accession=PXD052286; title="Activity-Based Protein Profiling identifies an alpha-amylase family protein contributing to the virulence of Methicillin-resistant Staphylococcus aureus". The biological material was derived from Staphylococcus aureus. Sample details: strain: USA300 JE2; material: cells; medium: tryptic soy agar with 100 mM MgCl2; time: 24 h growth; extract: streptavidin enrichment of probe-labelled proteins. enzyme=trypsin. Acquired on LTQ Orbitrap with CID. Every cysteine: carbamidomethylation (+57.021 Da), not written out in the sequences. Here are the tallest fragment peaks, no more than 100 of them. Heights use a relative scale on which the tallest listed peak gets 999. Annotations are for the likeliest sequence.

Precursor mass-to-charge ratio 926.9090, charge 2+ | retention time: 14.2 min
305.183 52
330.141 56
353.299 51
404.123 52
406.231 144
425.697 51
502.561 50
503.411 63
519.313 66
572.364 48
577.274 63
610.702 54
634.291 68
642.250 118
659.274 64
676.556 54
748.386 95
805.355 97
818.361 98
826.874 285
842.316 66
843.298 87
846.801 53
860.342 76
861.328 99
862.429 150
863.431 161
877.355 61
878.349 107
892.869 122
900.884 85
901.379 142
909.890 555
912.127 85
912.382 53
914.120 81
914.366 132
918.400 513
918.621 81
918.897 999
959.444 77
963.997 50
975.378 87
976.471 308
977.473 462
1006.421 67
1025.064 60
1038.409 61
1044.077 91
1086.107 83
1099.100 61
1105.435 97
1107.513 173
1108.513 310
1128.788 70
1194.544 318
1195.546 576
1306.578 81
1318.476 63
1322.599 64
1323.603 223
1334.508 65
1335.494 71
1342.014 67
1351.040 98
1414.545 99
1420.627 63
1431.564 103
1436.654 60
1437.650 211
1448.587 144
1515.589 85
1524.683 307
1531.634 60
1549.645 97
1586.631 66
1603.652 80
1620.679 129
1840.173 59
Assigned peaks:
m/z 305.18: y3+
m/z 330.14: b3+
m/z 406.23: y4+
m/z 519.31: y5+
m/z 642.25: b6-NH3+
m/z 659.27: b6+
m/z 748.39: y7+
m/z 862.43: y8+
m/z 863.43: y8+ iso1
m/z 877.36: b8+
m/z 918.40: precursor-NH3++
m/z 918.90: precursor-NH3++ iso1
m/z 959.44: y9-NH3+
m/z 976.47: y9+
m/z 1105.44: b10+
m/z 1107.51: y10+
m/z 1194.54: y11+
m/z 1322.60: y12+
m/z 1334.51: b12+
m/z 1436.65: y13+
Likeliest peptide: SNQSNQSMNNNDLTASK (high, 99%)
PTMs: none | Formula: C70H117N25O32S | Precursor error: +0.9 ppm | Backbone bonds with an ion: 11 of 16 | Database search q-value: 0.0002 | Observed mass: 1851.803 Da | Cleavage: one end was not made by the enzyme | Order taken from the database: S1-Q3, N11-D12, A15-K17